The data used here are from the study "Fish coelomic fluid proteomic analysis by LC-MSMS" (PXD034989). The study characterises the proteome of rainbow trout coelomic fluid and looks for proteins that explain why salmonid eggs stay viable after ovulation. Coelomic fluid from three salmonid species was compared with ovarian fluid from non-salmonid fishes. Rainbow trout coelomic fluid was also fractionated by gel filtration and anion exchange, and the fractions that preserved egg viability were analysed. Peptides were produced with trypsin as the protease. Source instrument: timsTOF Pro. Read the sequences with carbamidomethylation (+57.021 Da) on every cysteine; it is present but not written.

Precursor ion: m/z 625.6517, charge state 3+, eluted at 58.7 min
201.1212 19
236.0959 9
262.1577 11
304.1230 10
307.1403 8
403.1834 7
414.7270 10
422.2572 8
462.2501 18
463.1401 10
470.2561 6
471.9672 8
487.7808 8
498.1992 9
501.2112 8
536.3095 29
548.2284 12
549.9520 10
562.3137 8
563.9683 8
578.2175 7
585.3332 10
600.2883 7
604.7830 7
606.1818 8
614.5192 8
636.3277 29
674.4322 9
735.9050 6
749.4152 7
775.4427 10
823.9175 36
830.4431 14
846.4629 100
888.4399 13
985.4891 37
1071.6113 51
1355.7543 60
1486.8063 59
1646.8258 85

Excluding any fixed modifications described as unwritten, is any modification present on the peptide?
The answer is no.

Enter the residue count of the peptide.
17 residues.

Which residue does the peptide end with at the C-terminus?
Arginine, written R.

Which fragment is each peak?
846.4629: y8
1646.8258: y15
1355.7543: y13
1486.8063: y14
1071.6113: y10
823.9175: y15(2+)
636.3277: y6
536.3095: y10(2+)
201.1212: a2
414.7270: y8-18(2+)
463.1401: int CMGN
487.7808: y9(2+)
749.4152: y7
470.2561: int PLSTA

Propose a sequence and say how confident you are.
DLCMGNIPKPLSTATTR
Match confidence: very high

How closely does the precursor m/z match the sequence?
Compared with the calculated m/z (625.6536), the error amounts to -3.1 ppm.

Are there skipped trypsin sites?
None.